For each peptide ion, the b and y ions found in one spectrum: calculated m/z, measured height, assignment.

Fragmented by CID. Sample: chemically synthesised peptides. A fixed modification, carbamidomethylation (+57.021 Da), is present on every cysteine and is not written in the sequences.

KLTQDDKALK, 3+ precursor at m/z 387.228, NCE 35
147.113 / 0.085 y1
172.121 / 0.009 b3++
230.168 / 0.085 y4++
236.150 / 0.008 b4++
242.186 / 0.032 b2
260.197 / 0.025 y2
287.682 / 1.000 y5++
293.663 / 0.015 b5++
331.234 / 0.120 y3
343.234 / 0.063 b3
345.195 / 0.086 y6++
351.177 / 0.022 b6++
409.224 / 0.040 y7++
415.224 / 0.003 b7++
450.743 / 0.076 b8++
459.329 / 0.243 y4
459.748 / 0.243 y8++
471.293 / 0.033 b4
507.285 / 0.163 b9++
516.290 / 0.628 y9++
574.356 / 0.029 y5
586.320 / 0.184 b5
689.383 / 0.025 y6
701.346 / 0.014 b6
817.441 / 0.009 y7
829.441 / 0.005 b7

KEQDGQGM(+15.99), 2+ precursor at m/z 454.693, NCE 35
166.053 / 0.108 y1
223.075 / 0.509 y2
251.119 / 0.058 b4++
351.133 / 0.303 y3
386.203 / 0.496 b3
408.155 / 0.192 y4
501.230 / 0.387 b4
523.182 / 0.302 y5
558.252 / 0.119 b5
651.240 / 0.132 y6
686.310 / 1.000 b6
743.332 / 0.176 b7

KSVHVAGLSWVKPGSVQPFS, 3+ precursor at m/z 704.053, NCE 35
216.134 / 0.003 b2
253.118 / 0.013 y2
276.169 / 0.010 b5++
315.203 / 0.008 b3
340.198 / 0.008 b7++
350.171 / 0.116 y3
396.740 / 0.010 b8++
440.256 / 0.010 b9++
452.262 / 0.016 b4
478.230 / 0.033 y4
523.287 / 0.022 y10++
533.296 / 0.039 b10++
551.330 / 0.022 b5
577.298 / 0.033 y5
582.830 / 0.087 b11++
616.327 / 0.039 y11++
622.367 / 0.033 b6
646.877 / 0.179 b12++
659.843 / 0.112 y12++
664.330 / 0.039 y6
679.389 / 0.044 b7
695.404 / 0.204 b13++
716.385 / 0.007 y13++
721.352 / 0.015 y7
767.430 / 0.013 b15++
780.414 / 0.010 y15++
792.473 / 0.014 b8
816.965 / 0.106 b16++
818.404 / 0.103 y8
829.949 / 0.019 y16++
879.505 / 0.027 b9
880.994 / 1.000 b17++
898.478 / 0.022 y17++
929.520 / 0.019 b18++
946.499 / 0.067 y9
991.528 / 0.070 y19++
1045.568 / 0.011 y10
1065.584 / 0.013 b10
1164.652 / 0.029 b11
1231.647 / 0.003 y11
1292.747 / 0.003 b12
1318.679 / 0.002 y12

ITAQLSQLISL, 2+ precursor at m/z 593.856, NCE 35
215.139 / 0.006 b2
219.134 / 0.416 y2
286.176 / 0.009 b3
332.218 / 0.067 y3
414.235 / 0.068 b4
445.302 / 0.113 y4
527.319 / 0.595 b5
573.361 / 0.217 y5
614.351 / 0.044 b6
660.393 / 0.420 y6
742.409 / 0.143 b7
773.477 / 0.072 y7
855.493 / 0.167 b8
901.535 / 0.018 y8
968.578 / 1.000 b9
972.572 / 0.005 y9
1055.609 / 0.124 b10
1073.620 / 0.003 y10

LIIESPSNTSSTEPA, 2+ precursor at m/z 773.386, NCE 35
227.175 / 0.011 b2
316.150 / 0.012 y3
340.259 / 0.025 b3
417.198 / 0.007 y4
469.302 / 0.066 b4
504.230 / 0.023 y5
556.334 / 0.113 b5
591.262 / 0.044 y6
653.387 / 0.015 b6
692.310 / 0.062 y7
740.419 / 0.025 b7
806.353 / 0.013 y8
854.462 / 0.058 b8
893.385 / 0.006 y9
955.509 / 0.085 b9
990.437 / 0.223 y10
1042.542 / 0.058 b10
1077.469 / 0.122 y11
1129.573 / 0.022 b11
1206.512 / 0.076 y12
1230.621 / 0.053 b12
1319.596 / 0.003 y13
1359.664 / 1.000 b13
1432.680 / 0.001 y14

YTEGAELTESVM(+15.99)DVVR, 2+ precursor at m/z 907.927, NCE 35
265.118 / 0.011 b2
274.187 / 0.031 y2
373.256 / 0.062 y3
394.161 / 0.026 b3
451.182 / 0.029 b4
475.734 / 0.007 y8++
488.283 / 0.162 y4
522.219 / 0.036 b5
526.258 / 0.008 y9++
635.318 / 0.272 y5
647.321 / 0.025 y11++
651.262 / 0.123 b6
711.351 / 0.060 y13++
734.387 / 0.363 y6
764.346 / 0.269 b7
775.872 / 0.136 y14++
821.419 / 0.768 y7
826.396 / 0.029 y15++
865.394 / 0.240 b8
950.461 / 0.496 y8
994.436 / 0.184 b9
1051.509 / 1.000 y9
1081.468 / 0.101 b10
1164.593 / 0.605 y10
1180.537 / 0.040 b11
1293.635 / 0.446 y11
1327.572 / 0.095 b12
1364.673 / 0.149 y12
1421.694 / 0.159 y13
1442.599 / 0.058 b13
1541.668 / 0.048 b14
1550.737 / 0.014 y14
1640.736 / 0.166 b15

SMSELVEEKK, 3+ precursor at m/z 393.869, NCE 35
138.108 / 0.006 y2++
147.113 / 0.010 y1
202.629 / 0.007 y3++
219.080 / 0.092 b2
267.150 / 0.002 y4++
275.208 / 0.020 y2
306.112 / 0.004 b3
316.684 / 0.009 y5++
373.226 / 0.032 y6++
404.250 / 0.008 y3
435.154 / 0.007 b4
437.748 / 0.021 y7++
481.264 / 1.000 y8++
517.247 / 0.010 b9++
533.293 / 0.028 y4
546.784 / 0.107 y9++
548.238 / 0.014 b5
632.361 / 0.006 y5
647.307 / 0.004 b6
745.445 / 0.006 y6
776.349 / 0.002 b7
905.392 / 0.003 b8

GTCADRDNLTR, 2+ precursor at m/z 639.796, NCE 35
276.167 / 0.078 y2
319.107 / 0.013 b3
331.140 / 0.003 b6++
387.714 / 1.000 y6++
389.251 / 0.060 y3
390.144 / 0.016 b4
445.228 / 0.027 y7++
445.675 / 0.027 b8++
480.746 / 0.059 y8++
502.217 / 0.018 b9++
503.294 / 0.904 y4
505.171 / 0.033 b5
560.762 / 0.043 y9++
611.286 / 0.076 y10++
618.321 / 0.316 y5
661.272 / 0.071 b6
774.422 / 0.045 y6
776.299 / 0.838 b7
889.449 / 0.008 y7
890.342 / 0.059 b8
960.486 / 0.018 y8
1003.426 / 0.116 b9
1104.474 / 0.164 b10
1120.516 / 0.004 y9

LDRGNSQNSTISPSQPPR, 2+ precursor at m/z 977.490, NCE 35
369.224 / 0.047 y3
385.219 / 0.019 b3
442.241 / 0.002 b4
497.283 / 0.013 y4
535.285 / 0.007 y10++
537.252 / 0.001 b10++
556.284 / 0.011 b5
584.315 / 0.011 y5
592.307 / 0.003 y11++
643.316 / 0.007 b6
656.336 / 0.002 y12++
681.368 / 0.136 y6
685.837 / 0.004 b13++
729.353 / 0.001 b14++
768.400 / 0.130 y7
771.374 / 0.013 b7
785.384 / 0.002 y15++
793.382 / 0.004 b15++
841.908 / 0.013 b16++
863.435 / 1.000 y16++
881.484 / 0.066 y8
885.417 / 0.031 b8
890.435 / 0.004 b17++
920.948 / 0.017 y17++
982.532 / 0.012 y9
1069.564 / 0.052 y10
1073.497 / 0.021 b10
1183.607 / 0.045 y11
1186.581 / 0.047 b11
1273.613 / 0.064 b12
1311.665 / 0.025 y12
1370.666 / 0.004 b13
1398.697 / 0.031 y13
1457.698 / 0.011 b14
1512.740 / 0.013 y14
1569.762 / 0.087 y15
1585.756 / 0.139 b15
1682.809 / 0.001 b16
1779.862 / 0.007 b17

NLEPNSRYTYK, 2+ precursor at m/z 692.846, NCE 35
228.134 / 0.091 b2
310.176 / 0.047 y2
357.177 / 0.174 b3
409.214 / 0.001 y6++
411.224 / 0.026 y3
454.230 / 0.001 b4
466.235 / 0.003 y7++
487.738 / 0.005 b8++
514.762 / 0.477 y8++
538.262 / 0.023 b9++
568.273 / 0.003 b5
574.287 / 0.030 y4
579.283 / 0.180 y9++
619.794 / 0.029 b10++
635.825 / 0.084 y10++
655.305 / 0.015 b6
730.388 / 0.021 y5
811.406 / 0.030 b7
817.420 / 0.022 y6
931.463 / 0.022 y7
974.469 / 0.041 b8
1028.516 / 1.000 y8
1075.517 / 0.119 b9
1157.559 / 0.148 y9
1238.580 / 0.125 b10

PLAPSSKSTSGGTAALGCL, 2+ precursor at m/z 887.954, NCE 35
282.181 / 0.095 b3
292.133 / 0.061 y2
349.154 / 0.075 y3
379.234 / 0.009 b4
435.240 / 0.004 b9++
462.238 / 0.117 y4
466.266 / 0.032 b5
478.756 / 0.001 b10++
507.267 / 0.009 b11++
533.275 / 0.106 y5
535.777 / 0.005 b12++
553.298 / 0.030 b6
586.301 / 0.019 b13++
604.312 / 0.063 y6
611.808 / 0.012 y13++
621.820 / 0.016 b14++
655.324 / 0.020 y14++
657.338 / 0.102 b15++
681.393 / 0.091 b7
705.360 / 0.180 y7
713.880 / 0.138 b16++
742.391 / 0.053 b17++
747.367 / 1.000 y16++
762.381 / 0.027 y8
768.425 / 0.053 b8
782.885 / 0.593 y17++
819.403 / 0.081 y9
822.406 / 0.216 b18++
839.427 / 0.030 y18++
869.473 / 0.142 b9
906.435 / 0.058 y10
956.505 / 0.108 b10
1007.483 / 0.033 y11
1013.526 / 0.052 b11
1070.548 / 0.055 b12
1094.515 / 0.085 y12
1171.595 / 0.098 b13
1222.610 / 0.049 y13
1242.632 / 0.236 b14
1309.642 / 0.035 y14
1313.670 / 0.305 b15
1396.674 / 0.026 y15
1426.754 / 0.188 b16
1483.775 / 0.083 b17
1493.726 / 0.301 y16
1564.764 / 0.038 y17
1643.806 / 0.001 b18

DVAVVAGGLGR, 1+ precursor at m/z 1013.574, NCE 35
286.140 / 0.008 b3
345.224 / 0.002 y3
385.208 / 0.042 b4
402.246 / 0.012 y4
459.267 / 0.026 y5
484.277 / 0.023 b5
530.305 / 0.023 y6
555.314 / 0.014 b6
612.335 / 0.034 b7
629.373 / 0.024 y7
669.357 / 0.046 b8
728.441 / 0.021 y8
782.441 / 0.021 b9
799.478 / 0.037 y9
839.462 / 0.006 b10
898.547 / 1.000 y10